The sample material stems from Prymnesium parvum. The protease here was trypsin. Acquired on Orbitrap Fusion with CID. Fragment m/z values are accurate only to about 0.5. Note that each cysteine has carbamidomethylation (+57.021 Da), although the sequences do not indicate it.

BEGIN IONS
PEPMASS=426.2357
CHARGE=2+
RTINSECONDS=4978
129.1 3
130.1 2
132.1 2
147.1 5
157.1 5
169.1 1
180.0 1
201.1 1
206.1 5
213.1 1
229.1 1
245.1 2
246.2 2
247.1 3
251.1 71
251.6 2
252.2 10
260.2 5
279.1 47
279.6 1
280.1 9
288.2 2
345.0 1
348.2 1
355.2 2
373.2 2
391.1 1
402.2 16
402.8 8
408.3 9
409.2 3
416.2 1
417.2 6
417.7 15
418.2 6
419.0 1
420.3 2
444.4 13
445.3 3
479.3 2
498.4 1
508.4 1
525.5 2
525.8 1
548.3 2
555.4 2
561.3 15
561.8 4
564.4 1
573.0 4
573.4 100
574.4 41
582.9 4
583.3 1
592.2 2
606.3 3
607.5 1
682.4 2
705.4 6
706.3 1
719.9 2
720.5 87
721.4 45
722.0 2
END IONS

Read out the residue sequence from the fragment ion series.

The neutral mass calculated from the precursor m/z 426.2357 and charge 2+ is 850.457 Da.

The y-ion series, read from the C-terminus, with a start of 19.018 (water plus a proton):
y1 147.1: +128.1 = K/Q
y2 260.2: +113.1 = L/I
y3 373.2: +113.0 = L/I
y4 444.4: +71.2 = A
y5 573.4: +129.0 = E
y6 720.5: +147.1 = F
Spacing between the final y ion and MH+: 131.0 = M

The b ions, taken from the N-terminus, build up from a proton (1.007):
b2 279.1: +278.1 = maybe D + Y, or F + M, or M + M(+15.99); order not shown
b3 408.3: +129.2 = E
b5 592.2: +183.9 = maybe A + L/I, or P + S; order not shown
b6 705.4: +113.2 = L/I
The last b ion falls 128.1 short of MH+ minus water, which corresponds to K/Q

The peptide comes out as MFEALLK, calculated mass 850.462 Da. Telling L from I or K from Q takes more than these masses.

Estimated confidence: 0.99
Interpreted peaks: 573.4 y5, 720.5 y6, 251.1 a2, 279.1 b2, 721.4 y6 isotope, 574.4 y5 isotope, 444.4 y4, 408.3 b3, 417.2 parent-H2O^2, 705.4 b6, 147.1 y1, 260.2 y2, 409.2 b3 isotope, 445.3 y4 isotope, 129.1 y1-H2O, 592.2 b5, 373.2 y3, 706.3 b6 isotope